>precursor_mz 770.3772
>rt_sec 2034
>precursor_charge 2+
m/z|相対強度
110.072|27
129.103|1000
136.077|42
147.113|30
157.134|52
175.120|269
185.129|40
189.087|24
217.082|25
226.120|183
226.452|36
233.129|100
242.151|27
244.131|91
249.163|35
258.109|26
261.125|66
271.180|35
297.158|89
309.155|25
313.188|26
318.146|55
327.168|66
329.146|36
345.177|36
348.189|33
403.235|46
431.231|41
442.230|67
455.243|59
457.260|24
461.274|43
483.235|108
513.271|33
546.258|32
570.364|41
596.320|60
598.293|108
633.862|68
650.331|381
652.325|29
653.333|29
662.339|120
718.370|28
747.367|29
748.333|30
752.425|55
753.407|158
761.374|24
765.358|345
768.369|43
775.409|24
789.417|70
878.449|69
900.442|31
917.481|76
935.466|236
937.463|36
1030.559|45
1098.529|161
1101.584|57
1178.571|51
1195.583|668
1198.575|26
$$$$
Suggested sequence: TDKPYGIN(deam)GSMSLR (99%)
PTMs: deamidation on N8
Formula: C65H106N18O23S
Monoisotopic mass: 1538.7399 Da
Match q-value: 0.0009
Precursor neutral mass: 1538.740 Da
Order not fixed by the main ion series: T1-D2, G9-L13
Annotated peaks:
175.120	y1
650.331	y6
765.358	y7
878.449	y8
935.466	y9
1098.529	y10
1195.583	y11
598.293	y11++
662.339	y12++
217.082	b2
345.177	b3
442.230	b4
775.409	b7
271.180	y2-NH3
748.333	y7-NH3
653.333	y12-H2O++
327.168	b3-H2O
189.087	a2
761.374	precursor-H2O++
233.129	int PY-CO
244.131	int DK
261.125	int PY
318.146	int PYG
431.231	int PYGI
546.258	int PYGIN(deam)
136.077	immonium Y

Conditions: The peptides come from proteins digested with trypsin. Fragmentation | HCD.